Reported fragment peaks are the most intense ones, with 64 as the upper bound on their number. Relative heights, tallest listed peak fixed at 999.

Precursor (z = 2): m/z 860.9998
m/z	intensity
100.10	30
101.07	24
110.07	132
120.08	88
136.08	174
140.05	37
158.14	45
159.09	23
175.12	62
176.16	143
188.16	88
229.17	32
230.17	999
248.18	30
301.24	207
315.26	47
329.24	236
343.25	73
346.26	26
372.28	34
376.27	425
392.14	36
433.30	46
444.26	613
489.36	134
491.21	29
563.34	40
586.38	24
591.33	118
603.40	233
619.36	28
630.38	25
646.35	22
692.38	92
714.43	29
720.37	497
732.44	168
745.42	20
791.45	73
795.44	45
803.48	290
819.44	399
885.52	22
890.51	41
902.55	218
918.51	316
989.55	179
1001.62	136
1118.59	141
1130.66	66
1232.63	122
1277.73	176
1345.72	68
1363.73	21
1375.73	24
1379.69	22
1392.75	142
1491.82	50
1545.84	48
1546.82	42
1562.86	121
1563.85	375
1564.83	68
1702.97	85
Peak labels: 120.08 (imm F), 230.17 (tag ion), 301.24 (a1), 329.24 (b1), 376.27 (y1), 392.14 (DFE internal), 444.26 (b2), 489.36 (y2), 491.21 (DFEV internal), 563.34 (a3), 586.38 (y3-NH3), 591.33 (b3), 603.40 (y3), 692.38 (a4), 714.43 (y4-H2O), 720.37 (b4), 732.44 (y4), 791.45 (a5), 803.48 (y5), 819.44 (b5), 885.52 (y6-NH3), 890.51 (a6), 902.55 (y6), 918.51 (b6), 989.55 (b7), 1001.62 (y7), 1118.59 (b8), 1130.66 (y8), 1232.63 (b9), 1277.73 (y9), 1345.72 (b10), 1375.73 (y10-NH3), 1392.75 (y10)
Suggested sequence: (tmt)-VDFEVVAENLK(tmt)
Confidence in the match: 99%
Precursor mass error: +2.2 ppm
Explained intensity: 76%
Backbone bonds with an ion: 10 of 10
Protein match: FH1/FH2 domain-containing protein 3 (NEMVEDRAFT_v1g212492, A7SHT8)
Position in protein: 1254-1264
Species: Nematostella vectensis

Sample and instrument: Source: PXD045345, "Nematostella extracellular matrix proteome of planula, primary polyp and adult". Sampled organism(s): Nematostella vectensis. Experimental condition: material: decellularized mesoglea (extracellular matrix). Digestion was done with trypsin. Acquired on Q Exactive.